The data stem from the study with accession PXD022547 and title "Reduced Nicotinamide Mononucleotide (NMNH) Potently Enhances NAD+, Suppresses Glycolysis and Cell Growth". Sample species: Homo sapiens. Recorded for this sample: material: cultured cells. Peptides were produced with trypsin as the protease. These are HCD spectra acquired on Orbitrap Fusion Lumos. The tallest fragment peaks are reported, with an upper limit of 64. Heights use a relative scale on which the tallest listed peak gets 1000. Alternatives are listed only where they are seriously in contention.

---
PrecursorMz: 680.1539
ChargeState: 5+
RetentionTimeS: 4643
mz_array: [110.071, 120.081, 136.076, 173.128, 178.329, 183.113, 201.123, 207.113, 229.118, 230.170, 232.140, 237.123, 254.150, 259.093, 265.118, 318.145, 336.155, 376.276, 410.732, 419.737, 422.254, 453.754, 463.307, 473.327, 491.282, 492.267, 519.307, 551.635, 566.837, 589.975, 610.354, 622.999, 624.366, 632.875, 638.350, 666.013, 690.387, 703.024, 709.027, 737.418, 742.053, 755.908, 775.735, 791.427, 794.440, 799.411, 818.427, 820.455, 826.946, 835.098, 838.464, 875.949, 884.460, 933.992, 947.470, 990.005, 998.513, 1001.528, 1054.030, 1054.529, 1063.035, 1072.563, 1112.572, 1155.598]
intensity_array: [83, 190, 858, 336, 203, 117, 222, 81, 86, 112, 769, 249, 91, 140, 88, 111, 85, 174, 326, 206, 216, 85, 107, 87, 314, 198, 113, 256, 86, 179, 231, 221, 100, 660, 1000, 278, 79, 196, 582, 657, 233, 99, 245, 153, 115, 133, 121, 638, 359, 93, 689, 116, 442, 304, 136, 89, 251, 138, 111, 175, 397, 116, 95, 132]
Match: [TMT6plex]-GFGFVTYATVEEVDAAMN[Deamidated]ARPHK[TMT6plex]VDGR (0.65); [TMT6plex]-GFGFVTYATVEEVDAAMNAR[Deamidated]PHK[TMT6plex]VDGR (0.30)
Matched peaks, assuming the first: 110.071: imm H, 120.081: imm F, 136.076: imm Y, 173.128: int. VT-CO, 183.113: int. VT-H2O, 201.123: int. VT, 229.118: int. VE, 230.170: intact tag, 232.140: y2, 237.123: int. TY-CO, 259.093: int. EE, 265.118: int. TY, 318.145: int. TYA-H2O, 336.155: int. TYA, 422.254: y9³⁺, 491.282: b3, 519.307: y7²⁺, 551.635: y13³⁺, 589.975: y14³⁺, 610.354: a4, 622.999: y15³⁺, 624.366: y9-NH3²⁺, 632.875: y9²⁺, 638.350: b4, 666.013: y16³⁺, 690.387: y10²⁺, 709.027: y17³⁺, 737.418: b5, 742.053: y18³⁺, 755.908: y11²⁺, 775.735: y19³⁺, 791.427: y12²⁺, 799.411: y20³⁺, 818.427: y13-NH3²⁺, 820.455: b6-H2O, 826.946: y13²⁺, 838.464: b6, 875.949: y14-NH3²⁺, 884.460: y14²⁺, 933.992: y15²⁺, 990.005: y16-NH3²⁺, 998.513: y16²⁺, 1001.528: b7, 1054.030: y17-H2O²⁺, 1054.529: y17-NH3²⁺, 1063.035: y17²⁺, 1072.563: b8, 1112.572: y18²⁺, 1155.598: b9-H2O